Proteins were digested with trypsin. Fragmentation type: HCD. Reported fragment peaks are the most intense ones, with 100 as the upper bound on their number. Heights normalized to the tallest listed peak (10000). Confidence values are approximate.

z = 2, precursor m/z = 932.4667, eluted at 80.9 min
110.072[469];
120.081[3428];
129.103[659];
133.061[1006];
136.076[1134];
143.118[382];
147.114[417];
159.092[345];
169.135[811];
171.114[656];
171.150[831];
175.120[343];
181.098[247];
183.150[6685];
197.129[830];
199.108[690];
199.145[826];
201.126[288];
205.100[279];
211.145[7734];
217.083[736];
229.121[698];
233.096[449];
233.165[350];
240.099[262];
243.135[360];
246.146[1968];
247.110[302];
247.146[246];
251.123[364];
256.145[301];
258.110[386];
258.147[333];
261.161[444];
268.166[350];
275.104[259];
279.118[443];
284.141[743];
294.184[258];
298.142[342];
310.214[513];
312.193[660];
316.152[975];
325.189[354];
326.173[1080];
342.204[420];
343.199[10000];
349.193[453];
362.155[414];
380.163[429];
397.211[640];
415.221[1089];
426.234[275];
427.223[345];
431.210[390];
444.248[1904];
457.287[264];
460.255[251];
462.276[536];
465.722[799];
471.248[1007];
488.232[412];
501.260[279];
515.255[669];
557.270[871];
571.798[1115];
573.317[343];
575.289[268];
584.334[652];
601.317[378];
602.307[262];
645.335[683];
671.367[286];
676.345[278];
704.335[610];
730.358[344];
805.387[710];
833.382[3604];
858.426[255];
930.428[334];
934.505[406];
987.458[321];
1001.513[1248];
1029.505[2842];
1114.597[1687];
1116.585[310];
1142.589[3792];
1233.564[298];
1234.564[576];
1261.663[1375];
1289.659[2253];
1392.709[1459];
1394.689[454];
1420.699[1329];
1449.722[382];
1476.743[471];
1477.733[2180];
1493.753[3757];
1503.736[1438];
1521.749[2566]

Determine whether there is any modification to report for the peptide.
No, none to report.

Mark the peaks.
imm. F at 120.08 | y1 at 133.06 | a2 at 143.12 | internal PV-CO at 169.14 | b2 at 171.11 | internal TP-H2O at 181.10 | internal PL-CO at 183.15 | internal PV at 197.13 | internal TP at 199.11 | internal MT-CO at 205.10 | internal PL at 211.15 | y2-NH3 at 229.12 | internal MT at 233.10 | internal LF-CO at 233.17 | y2 at 246.15 | internal FM-CO at 251.12 | a3 at 258.15 | internal LF at 261.16 | internal FM at 279.12 | internal TPL-H2O at 294.18 | internal PVL at 310.21 | internal TPL at 312.19 | y3-H2O at 325.19 | y3-NH3 at 326.17 | y3 at 343.20 | internal FMT-H2O at 362.16 | internal FMT at 380.16 | y4-H2O at 426.23 | y4-NH3 at 427.22 | y4 at 444.25 | b8++ at 465.72 | b9++ at 515.26 | b5 at 557.27 | b10++ at 571.80 | y5 at 575.29 | b11++ at 645.34 | a6 at 676.35 | b6 at 704.34 | a7 at 805.39 | b7 at 833.38 | b8 at 930.43 | y8 at 934.51 | a9 at 1001.51 | b9 at 1029.51 | a10 at 1114.60 | b10 at 1142.59 | a11 at 1261.66 | b11 at 1289.66 | a12 at 1392.71 | b12 at 1420.70 | a13 at 1493.75 | b13-H2O at 1503.74 | b13 at 1521.75

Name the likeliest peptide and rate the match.
1. GIDRDFEPVLFMTPLN	0.99

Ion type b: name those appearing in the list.
b2, b5, b6, b7, b8, b9, b10, b11, b12 and b13.

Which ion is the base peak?
Ion: y3. m/z: 343.199. Corresponds to the last 3 residues (PLN), charge 1+.